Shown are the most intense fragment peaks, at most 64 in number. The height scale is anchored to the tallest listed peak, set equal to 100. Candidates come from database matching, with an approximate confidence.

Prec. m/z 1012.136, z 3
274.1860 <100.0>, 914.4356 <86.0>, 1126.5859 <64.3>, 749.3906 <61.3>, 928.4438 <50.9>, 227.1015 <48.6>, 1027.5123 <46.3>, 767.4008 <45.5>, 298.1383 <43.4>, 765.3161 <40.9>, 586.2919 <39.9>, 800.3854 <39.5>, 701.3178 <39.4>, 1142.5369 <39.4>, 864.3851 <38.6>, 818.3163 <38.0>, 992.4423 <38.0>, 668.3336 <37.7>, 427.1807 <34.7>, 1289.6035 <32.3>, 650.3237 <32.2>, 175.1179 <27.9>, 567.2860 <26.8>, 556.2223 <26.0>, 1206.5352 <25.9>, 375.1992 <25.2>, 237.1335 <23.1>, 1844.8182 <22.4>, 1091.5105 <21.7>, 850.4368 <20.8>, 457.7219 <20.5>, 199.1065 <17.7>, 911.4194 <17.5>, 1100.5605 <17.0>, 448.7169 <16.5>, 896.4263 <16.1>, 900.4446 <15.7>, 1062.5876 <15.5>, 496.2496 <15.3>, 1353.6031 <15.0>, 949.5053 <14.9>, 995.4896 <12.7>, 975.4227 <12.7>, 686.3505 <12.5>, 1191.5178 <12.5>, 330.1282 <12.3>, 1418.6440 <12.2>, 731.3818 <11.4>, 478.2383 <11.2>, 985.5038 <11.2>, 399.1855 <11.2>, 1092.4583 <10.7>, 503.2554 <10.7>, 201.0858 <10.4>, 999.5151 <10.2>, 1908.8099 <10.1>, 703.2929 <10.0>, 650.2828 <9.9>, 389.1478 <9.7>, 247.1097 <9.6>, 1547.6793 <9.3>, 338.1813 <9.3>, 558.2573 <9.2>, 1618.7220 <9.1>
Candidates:
- VHTSAATVM(ox)VLPEAEEFDVQVDM(ox)NDVR | near certain
Modifications: oxidation on M9 and oxidation on M23
Formula: C128H204N34O47S2
Monoisotopic mass: 3033.4060 Da
Bond coverage: 17 of 26
From protein: Peptide chain release factor 1 (prfA, A5FHI8)
Organism: Flavobacterium johnsoniae
Neutral mass: 3033.386 Da
Order not shown by the fragments: V1-H2, S4-A5, V10-L11, P12-E16, D22-M23, N24-D25
Ion assignments:
y1 175.1179
y2 274.1860
y4 503.2554
y6 765.3161
y7 864.3851
y8 992.4423
y9 1091.5105
y10 1206.5352
y11 1353.6031
y16 1908.8099
b2 237.1335
b3 338.1813
b5 496.2496
b6 567.2860
b7 668.3336
b8 767.4008
b9 914.4356
b9^2 457.7219
b11 1126.5859
y5-CH4SO 586.2919
y6-CH4SO 701.3178
y7-CH4SO 800.3854
y8-CH4SO 928.4438
y8-NH3 975.4227
y9-CH4SO 1027.5123
y10-CH4SO 1142.5369
y11-CH4SO 1289.6035
y12-CH4SO 1418.6440
y14-CH4SO 1618.7220
y16-CH4SO 1844.8182
b5-H2O 478.2383
b7-H2O 650.3237
b8-H2O 749.3906
b8-H2O^2 375.1992
b9-CH4SO 850.4368
b9-H2O 896.4263
b9-H2O^2 448.7169
b10-CH4SO 949.5053
b10-H2O 995.4896
b11-CH4SO 1062.5876
internal-PE-CO 199.1065
internal-EA 201.0858
internal-PE 227.1015
internal-VM(ox) 247.1097
internal-PEA 298.1383
internal-EAE 330.1282
internal-PEAE 427.1807
internal-PEAEE 556.2223
internal-PEAEEF 703.2929

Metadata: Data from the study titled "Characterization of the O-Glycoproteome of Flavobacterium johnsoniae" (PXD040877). The biological material was derived from Flavobacterium johnsoniae UW101. Conditions of this sample: strain: UW101; material: soluble fraction; extract: SDS-PAGE gel bands, trypsin digest. The peptides come from proteins digested with trypsin. Instrument: Orbitrap Fusion Lumos.